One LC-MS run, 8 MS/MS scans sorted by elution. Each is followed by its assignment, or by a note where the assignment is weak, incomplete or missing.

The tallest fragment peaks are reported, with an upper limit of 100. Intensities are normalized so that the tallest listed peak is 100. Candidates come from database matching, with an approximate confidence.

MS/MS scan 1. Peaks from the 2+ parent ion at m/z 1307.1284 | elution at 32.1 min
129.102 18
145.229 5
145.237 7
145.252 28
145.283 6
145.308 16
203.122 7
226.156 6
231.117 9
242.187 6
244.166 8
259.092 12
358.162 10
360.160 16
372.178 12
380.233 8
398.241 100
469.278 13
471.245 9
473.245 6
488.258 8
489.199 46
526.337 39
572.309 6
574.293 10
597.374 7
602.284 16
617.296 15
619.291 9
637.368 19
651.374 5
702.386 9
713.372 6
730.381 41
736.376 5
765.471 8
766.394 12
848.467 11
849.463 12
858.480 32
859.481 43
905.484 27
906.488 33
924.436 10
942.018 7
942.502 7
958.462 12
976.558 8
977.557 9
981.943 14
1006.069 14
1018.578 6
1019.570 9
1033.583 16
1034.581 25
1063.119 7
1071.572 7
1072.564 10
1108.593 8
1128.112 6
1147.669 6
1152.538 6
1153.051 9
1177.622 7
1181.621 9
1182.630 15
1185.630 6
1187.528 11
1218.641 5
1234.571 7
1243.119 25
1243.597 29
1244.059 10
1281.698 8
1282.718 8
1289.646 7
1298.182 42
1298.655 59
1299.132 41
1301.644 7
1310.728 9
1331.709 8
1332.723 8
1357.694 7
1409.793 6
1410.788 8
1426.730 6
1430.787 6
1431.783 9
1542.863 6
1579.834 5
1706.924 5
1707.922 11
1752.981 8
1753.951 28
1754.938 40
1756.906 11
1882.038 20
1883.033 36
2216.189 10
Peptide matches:
1. MFASHRLDNDRELFDDIVEYK (confidence 0.90)
Fragment ions: y1-H2O (129.102) | y5 (651.374) | y6 (766.394) | b15^2+ (924.436) | b8 (958.462) | b16^2+ (981.943) | b19^2+ (1152.538) | b10 (1187.528) | y11 (1426.730)
Probably co-isolated: KMVEEIKPDFIVYIGPNPAAPGPK/2 at m/z 1305.71, with y2 (244.166) | y4 (398.241) | y5 (469.278) | b4 (488.258) | b5 (617.296) | y7 (637.368) | b6 (730.381) | y9 (848.467) | b7 (858.480) | y10 (905.484) | y11 (1018.578)

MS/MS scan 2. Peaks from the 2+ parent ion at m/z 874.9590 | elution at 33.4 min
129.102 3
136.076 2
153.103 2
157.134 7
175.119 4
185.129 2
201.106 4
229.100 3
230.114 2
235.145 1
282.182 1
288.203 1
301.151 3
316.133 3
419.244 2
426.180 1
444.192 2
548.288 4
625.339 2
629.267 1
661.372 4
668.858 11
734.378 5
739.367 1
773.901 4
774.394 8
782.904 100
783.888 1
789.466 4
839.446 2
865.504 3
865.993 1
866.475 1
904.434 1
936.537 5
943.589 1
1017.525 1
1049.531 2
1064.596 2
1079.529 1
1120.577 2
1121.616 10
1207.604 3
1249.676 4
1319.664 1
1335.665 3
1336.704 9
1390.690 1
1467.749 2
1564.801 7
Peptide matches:
1. TQAIQSAAESTEMLLR (confidence 0.90)
Fragment ions: y1 (175.119) | b2 (230.114) | y2 (288.203) | b3 (301.151) | y5 (661.372) | y9 (1049.531) | y10 (1120.577) | y11 (1207.604) | y12 (1335.665)

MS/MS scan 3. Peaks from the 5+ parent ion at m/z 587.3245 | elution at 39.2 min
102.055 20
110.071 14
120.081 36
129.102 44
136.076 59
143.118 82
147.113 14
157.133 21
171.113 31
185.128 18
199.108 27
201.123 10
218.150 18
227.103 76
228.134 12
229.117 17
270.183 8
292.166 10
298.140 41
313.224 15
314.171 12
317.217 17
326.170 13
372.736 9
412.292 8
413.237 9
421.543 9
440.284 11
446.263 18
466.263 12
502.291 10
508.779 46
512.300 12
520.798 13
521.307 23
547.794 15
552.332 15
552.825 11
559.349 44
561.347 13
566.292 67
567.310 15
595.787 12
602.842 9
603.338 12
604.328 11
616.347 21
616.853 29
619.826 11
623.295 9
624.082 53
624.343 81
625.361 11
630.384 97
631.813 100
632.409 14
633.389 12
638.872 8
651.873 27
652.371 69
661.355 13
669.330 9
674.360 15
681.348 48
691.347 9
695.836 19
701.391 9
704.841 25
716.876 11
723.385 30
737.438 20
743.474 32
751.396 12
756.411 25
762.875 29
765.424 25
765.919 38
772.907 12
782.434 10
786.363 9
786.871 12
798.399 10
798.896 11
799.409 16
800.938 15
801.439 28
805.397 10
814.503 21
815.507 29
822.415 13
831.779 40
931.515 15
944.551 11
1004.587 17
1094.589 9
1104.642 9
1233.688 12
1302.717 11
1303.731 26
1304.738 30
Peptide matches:
1. GLGLVPEVFSNKELQNLYGHIGVGHVR (confidence 0.90)
Fragment ions: imm(E) (102.055) | imm(H) (110.071) | imm(F) (120.081) | imm(Y) (136.076) | a2 (143.118) | b2 (171.113) | b3 (228.134) | GLV internal (270.183) | VPE internal (326.170) | a5 (412.292) | b5 (440.284) | y9^2+ (466.263) | y10^2+ (547.794) | y11^2+ (604.328) | y12^2+ (661.355) | y18^3+ (674.360) | y13-NH3^2+ (716.876) | y19^3+ (723.385) | y7 (737.438) | y20^3+ (756.411) | y21^3+ (799.409) | y22^3+ (831.779) | y9 (931.515) | y10 (1094.589)
Probably co-isolated: YKLKIEEVVEAPEAIALEVAK/4 at m/z 586.34, with y1 (147.113) | y2 (218.150) | b2 (292.166) | y3 (317.217) | y6 (630.384) | y8 (814.503) | b11 (1302.717)

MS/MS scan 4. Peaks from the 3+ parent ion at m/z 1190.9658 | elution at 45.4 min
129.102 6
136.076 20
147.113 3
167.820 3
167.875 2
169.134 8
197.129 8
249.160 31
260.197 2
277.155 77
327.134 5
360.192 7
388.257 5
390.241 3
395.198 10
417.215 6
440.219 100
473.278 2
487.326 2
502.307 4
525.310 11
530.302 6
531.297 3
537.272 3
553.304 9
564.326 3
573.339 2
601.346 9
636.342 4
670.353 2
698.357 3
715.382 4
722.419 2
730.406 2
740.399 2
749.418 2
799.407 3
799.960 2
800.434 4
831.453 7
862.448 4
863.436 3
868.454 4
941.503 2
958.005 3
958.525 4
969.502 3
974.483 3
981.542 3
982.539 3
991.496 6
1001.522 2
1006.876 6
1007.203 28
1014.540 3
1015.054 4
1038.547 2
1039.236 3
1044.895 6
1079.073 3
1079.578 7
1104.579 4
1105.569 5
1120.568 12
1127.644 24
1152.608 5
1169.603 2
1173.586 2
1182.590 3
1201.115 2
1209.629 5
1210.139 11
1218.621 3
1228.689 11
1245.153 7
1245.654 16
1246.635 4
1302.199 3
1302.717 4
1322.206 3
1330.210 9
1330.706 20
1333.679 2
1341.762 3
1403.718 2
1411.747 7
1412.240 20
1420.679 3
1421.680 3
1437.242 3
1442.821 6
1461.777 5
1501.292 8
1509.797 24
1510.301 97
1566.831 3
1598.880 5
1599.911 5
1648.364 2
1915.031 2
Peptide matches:
1. IYYIPVYGLANFEINSDGVTLTPAKTENVQIK (confidence 0.99)
Fragment ions: y1-H2O (129.102) | imm(Y) (136.076) | y1 (147.113) | PV-CO internal (169.134) | PV internal (197.129) | a2 (249.160) | y2 (260.197) | b2 (277.155) | YY internal (327.134) | PVY internal (360.192) | y3 (388.257) | PVYG internal (417.215) | b3 (440.219) | YIPV internal (473.278) | y4 (487.326) | a4 (525.310) | PVYGL internal (530.302) | YYIP internal (537.272) | b4 (553.304) | y10^2+ (564.326) | y6 (730.406) | b6 (749.418) | y15^2+ (799.960) | y7 (831.453) | y18^2+ (958.005) | b8 (969.502) | y19^2+ (1014.540) | y20^2+ (1079.073) | y20^2+ iso1 (1079.578) | y10 (1127.644) | y21^2+ (1152.608) | y22-NH3^2+ (1201.115) | y22^2+ (1209.629) | y22^2+ iso1 (1210.139) | y11 (1228.689) | y23^2+ (1245.153) | y23^2+ iso1 (1245.654) | y25^2+ (1330.210) | y25^2+ iso1 (1330.706) | y12 (1341.762) | y26^2+ (1411.747) | b26-H2O^2+ (1412.240) | y13 (1442.821) | y28-NH3^2+ (1501.292) | y28^2+ (1509.797) | y18 (1915.031)

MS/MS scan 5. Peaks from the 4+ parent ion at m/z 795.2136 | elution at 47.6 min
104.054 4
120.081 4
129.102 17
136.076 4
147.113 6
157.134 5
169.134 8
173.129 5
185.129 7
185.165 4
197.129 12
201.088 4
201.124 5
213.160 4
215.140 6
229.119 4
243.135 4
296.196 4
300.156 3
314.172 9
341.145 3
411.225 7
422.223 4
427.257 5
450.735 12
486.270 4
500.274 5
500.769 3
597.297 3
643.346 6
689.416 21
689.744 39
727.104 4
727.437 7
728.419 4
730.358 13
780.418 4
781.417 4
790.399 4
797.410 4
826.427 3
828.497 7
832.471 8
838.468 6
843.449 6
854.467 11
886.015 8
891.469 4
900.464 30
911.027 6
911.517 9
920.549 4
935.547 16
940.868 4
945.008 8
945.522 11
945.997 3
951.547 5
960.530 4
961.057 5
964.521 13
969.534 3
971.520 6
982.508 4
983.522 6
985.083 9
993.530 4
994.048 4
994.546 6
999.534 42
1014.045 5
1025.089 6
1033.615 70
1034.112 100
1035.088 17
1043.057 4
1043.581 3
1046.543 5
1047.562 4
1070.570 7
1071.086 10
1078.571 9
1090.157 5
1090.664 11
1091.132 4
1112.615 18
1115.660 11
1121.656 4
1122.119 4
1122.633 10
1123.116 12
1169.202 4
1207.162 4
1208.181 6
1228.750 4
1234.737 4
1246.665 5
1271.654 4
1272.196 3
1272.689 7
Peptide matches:
1. KMNELNIGVLPVVDGEKLIGLITEKDIVK (confidence 0.45)
2. KMNELNIGVIPVVDGEKLIGLLTEKDIVK (confidence 0.45)
Fragment ions (first sequence): imm(M) (104.054) | y1-H2O (129.102) | y1 (147.113) | PVV internal (296.196) | VVD internal (314.172) | PVVD internal (411.225) | b7^2+ (422.223) | b8^2+ (450.735) | b9^2+ (500.274) | y19^3+ (689.416) | y20^3+ (727.104) | y20^3+ iso1 (727.437) | b6 (730.358) | b15-H2O^2+ (781.417) | b7-NH3 (826.427) | y15^2+ (828.497) | y7 (832.471) | b7 (843.449) | y16^2+ (886.015) | b8 (900.464) | y17^2+ (935.547) | b9-NH3 (982.508) | y18^2+ (985.083) | b9 (999.534) | y19-NH3^2+ (1025.089) | y19^2+ (1033.615) | y19^2+ iso1 (1034.112) | y20^2+ (1090.157) | y20^2+ iso1 (1090.664) | b10 (1112.615) | y10 (1115.660) | y11 (1228.750)

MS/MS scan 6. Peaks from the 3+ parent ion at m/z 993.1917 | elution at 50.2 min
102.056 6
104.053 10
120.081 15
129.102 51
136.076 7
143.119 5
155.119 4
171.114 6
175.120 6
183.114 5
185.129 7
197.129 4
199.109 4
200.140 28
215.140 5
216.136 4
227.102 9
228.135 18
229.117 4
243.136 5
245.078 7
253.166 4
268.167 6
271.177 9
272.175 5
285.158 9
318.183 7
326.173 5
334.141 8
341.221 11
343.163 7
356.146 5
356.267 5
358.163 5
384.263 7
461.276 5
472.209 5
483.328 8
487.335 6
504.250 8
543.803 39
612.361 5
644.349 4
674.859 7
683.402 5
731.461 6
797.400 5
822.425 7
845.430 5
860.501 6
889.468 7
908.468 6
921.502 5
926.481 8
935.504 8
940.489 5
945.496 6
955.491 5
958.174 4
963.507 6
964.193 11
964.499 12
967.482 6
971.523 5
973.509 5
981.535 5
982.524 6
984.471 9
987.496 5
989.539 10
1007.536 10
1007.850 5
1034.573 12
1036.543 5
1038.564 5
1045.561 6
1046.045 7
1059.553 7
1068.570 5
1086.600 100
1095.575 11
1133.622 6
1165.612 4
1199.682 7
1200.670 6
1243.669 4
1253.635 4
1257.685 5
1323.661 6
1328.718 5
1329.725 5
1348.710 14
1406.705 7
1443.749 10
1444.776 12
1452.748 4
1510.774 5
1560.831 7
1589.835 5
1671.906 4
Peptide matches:
1. LAIYITPNAGSAAIDMNQVVLTLSDGTTK (confidence 0.90)
Fragment ions: imm(M) (104.053) | y1-H2O (129.102) | imm(Y) (136.076) | b2 (185.129) | b4 (461.276) | y8 (822.425) | y9 (935.504) | y28^3+ (955.491) | y10 (1034.573) | b13 (1243.669)

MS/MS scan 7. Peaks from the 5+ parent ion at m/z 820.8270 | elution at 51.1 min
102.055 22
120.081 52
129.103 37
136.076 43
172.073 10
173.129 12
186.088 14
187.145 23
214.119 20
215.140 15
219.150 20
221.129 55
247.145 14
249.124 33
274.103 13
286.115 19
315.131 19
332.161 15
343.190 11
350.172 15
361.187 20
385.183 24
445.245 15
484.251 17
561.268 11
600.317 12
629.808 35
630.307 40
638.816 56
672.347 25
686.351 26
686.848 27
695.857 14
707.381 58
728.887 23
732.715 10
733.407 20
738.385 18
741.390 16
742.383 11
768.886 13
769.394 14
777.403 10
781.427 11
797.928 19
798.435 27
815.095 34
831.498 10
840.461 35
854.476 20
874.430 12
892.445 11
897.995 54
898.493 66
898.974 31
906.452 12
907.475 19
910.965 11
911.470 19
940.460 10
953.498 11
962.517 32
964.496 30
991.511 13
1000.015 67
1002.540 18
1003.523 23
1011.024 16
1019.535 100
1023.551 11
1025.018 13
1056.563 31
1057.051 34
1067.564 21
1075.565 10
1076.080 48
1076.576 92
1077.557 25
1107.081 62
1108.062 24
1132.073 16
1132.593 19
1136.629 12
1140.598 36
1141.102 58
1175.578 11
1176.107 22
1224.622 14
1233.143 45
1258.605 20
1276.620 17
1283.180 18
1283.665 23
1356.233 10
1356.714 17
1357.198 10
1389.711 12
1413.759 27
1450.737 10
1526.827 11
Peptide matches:
1. NGNVVKEVYGDTIFVNAEINESLESELLKDLNMKFK (confidence 0.99)
Fragment ions: imm(E) (102.055) | imm(F) (120.081) | y1-H2O (129.103) | imm(Y) (136.076) | b2 (172.073) | NA internal (186.088) | TI-CO internal (187.145) | NV internal (214.119) | TI internal (215.140) | FV-CO internal (219.150) | FV internal (247.145) | GDT internal (274.103) | b3 (286.115) | NAE internal (315.131) | FVN internal (361.187) | b4 (385.183) | b5 (484.251) | b12-H2O^2+ (629.808) | b12-NH3^2+ (630.307) | b12^2+ (638.816) | b13-H2O^2+ (686.351) | b13-NH3^2+ (686.848) | y12^2+ (733.407) | b7 (741.390) | b14^2+ (768.886) | b14^2+ iso1 (769.394) | y13^2+ (797.928) | y13^2+ iso1 (798.435) | b8 (840.461) | y14^2+ (854.476) | y15^2+ (897.995) | y15^2+ iso1 (898.493) | b17^2+ (910.965) | b17^2+ iso1 (911.470) | y16-H2O^2+ (953.498) | y16^2+ (962.517) | b9 (1003.523) | y17-NH3^2+ (1011.024) | y17^2+ (1019.535) | y8 (1023.551) | y18-NH3^2+ (1067.564) | y18^2+ (1076.080) | y18^2+ iso1 (1076.576) | y19-NH3^2+ (1132.073) | y9 (1136.629) | y19^2+ (1140.598) | y19^2+ iso1 (1141.102) | b11 (1175.578) | y20^2+ (1176.107) | y21-NH3^2+ (1224.622) | y21^2+ (1233.143) | b12-H2O (1258.605) | b12 (1276.620) | b13 (1389.711)
Probably co-isolated: TFTIADYAKLDFDEDSGKIALK/3 at m/z 821.09, with b2 (249.124) | b3 (350.172) | y8 (831.498) | y10 (1075.565) | y13 (1450.737)

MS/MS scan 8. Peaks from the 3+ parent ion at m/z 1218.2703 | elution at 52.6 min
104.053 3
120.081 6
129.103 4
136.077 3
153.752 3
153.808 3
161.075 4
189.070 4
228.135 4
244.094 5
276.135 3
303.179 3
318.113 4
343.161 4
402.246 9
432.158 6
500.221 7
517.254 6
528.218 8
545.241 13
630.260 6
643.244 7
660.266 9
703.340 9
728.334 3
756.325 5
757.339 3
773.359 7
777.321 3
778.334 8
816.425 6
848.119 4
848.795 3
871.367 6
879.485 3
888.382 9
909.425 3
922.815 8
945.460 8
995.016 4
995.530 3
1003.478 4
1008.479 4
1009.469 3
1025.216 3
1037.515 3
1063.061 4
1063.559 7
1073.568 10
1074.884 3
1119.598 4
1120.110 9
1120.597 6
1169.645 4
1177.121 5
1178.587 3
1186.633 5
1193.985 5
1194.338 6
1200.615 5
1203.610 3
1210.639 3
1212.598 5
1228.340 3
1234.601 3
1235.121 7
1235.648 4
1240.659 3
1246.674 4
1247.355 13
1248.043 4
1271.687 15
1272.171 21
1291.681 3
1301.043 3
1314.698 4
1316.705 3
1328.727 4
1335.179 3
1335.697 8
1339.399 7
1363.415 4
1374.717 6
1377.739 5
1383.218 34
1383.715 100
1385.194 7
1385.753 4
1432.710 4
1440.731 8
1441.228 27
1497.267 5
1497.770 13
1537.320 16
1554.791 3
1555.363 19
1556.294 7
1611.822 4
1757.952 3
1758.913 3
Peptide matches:
1. GMENLDLDPSLDDIHMVIESELIKELGEDVAGR (confidence 0.99)
Fragment ions: imm(M) (104.053) | a2 (161.075) | b2 (189.070) | VAG internal (228.135) | y3 (303.179) | b3 (318.113) | y7-H2O^2+ (343.161) | y4 (402.246) | b4 (432.158) | b5-NH3 (528.218) | b5 (545.241) | b6-NH3 (643.244) | b6 (660.266) | y7 (703.340) | b7-NH3 (756.325) | b7 (773.359) | y8 (816.425) | b8-NH3 (871.367) | y16^2+ (879.485) | b8 (888.382) | y9 (945.460) | y19^2+ (1063.061) | y19^2+ iso1 (1063.559) | y10 (1073.568) | y20^2+ (1119.598) | y21^2+ (1177.121) | y11 (1186.633) | prec-NH3^3+ (1212.598) | y22^2+ (1234.601) | y25-NH3^2+ (1374.717) | y25^2+ (1383.218) | y25^2+ iso1 (1383.715) | y26^2+ (1440.731) | y26^2+ iso1 (1441.228) | y27^2+ (1497.267) | y14-H2O (1497.770) | y28^2+ (1554.791) | y16 (1757.952)

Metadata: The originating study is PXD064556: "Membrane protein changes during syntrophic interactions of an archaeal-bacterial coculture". Species in the dataset: Nitratidesulfovibrio vulgaris str. Hildenborough and Methanococcus maripaludis S2. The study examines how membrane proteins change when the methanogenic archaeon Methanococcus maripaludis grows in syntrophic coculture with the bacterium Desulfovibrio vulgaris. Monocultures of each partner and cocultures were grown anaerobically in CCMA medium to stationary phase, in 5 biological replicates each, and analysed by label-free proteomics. Experimental condition: treatment: monoculture; material: whole cells; medium: CCMA medium, anaerobic, 37 °C; time: stationary phase. Protease for the digest: trypsin. Which instrument and fragmentation? Orbitrap Exploris 480 and HCD.